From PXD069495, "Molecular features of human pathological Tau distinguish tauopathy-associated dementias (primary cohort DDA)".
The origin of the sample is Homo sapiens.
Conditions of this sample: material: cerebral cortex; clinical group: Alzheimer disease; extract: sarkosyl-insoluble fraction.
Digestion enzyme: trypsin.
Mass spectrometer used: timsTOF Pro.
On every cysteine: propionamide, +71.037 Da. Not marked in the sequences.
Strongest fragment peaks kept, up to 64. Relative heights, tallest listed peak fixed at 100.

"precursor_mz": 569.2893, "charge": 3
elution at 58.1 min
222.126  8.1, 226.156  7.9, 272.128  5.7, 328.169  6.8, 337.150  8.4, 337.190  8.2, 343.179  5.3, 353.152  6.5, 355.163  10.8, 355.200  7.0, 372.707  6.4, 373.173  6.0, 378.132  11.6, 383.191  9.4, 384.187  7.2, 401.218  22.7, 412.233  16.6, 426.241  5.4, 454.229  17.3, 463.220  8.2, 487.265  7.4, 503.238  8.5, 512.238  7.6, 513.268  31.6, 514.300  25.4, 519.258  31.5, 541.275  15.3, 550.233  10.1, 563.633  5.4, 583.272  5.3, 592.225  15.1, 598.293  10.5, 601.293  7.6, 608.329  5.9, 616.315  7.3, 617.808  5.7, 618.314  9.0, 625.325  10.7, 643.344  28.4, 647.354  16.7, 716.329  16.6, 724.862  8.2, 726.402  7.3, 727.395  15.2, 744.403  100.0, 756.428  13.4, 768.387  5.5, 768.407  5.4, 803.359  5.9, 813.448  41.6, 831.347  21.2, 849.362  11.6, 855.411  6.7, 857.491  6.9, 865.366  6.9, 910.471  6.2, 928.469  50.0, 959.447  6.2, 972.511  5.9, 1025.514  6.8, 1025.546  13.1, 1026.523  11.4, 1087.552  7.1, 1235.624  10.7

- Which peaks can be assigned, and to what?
  519.26,y4
647.35,y5
744.40,y6
372.71,y6 2+
857.49,y7
972.51,y8
1087.55,y9
617.81,y10 2+
724.86,y12 2+
373.17,b3
849.36,b7
726.40,y6-H2O
355.16,b3-H2O
454.23,b4-H2O
601.29,b5-H2O
716.33,b6-H2O
831.35,b7-H2O
378.13,FDD internal
412.23,PKW internal
541.28,PKWE internal

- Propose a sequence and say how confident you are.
    EKDVFDDIPKWEGK, 99%

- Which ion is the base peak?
  The peak at m/z 744.403 belongs to y6, i.e. the last 6 residues (PKWEGK), charge 1+.

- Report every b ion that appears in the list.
  b3 and b7.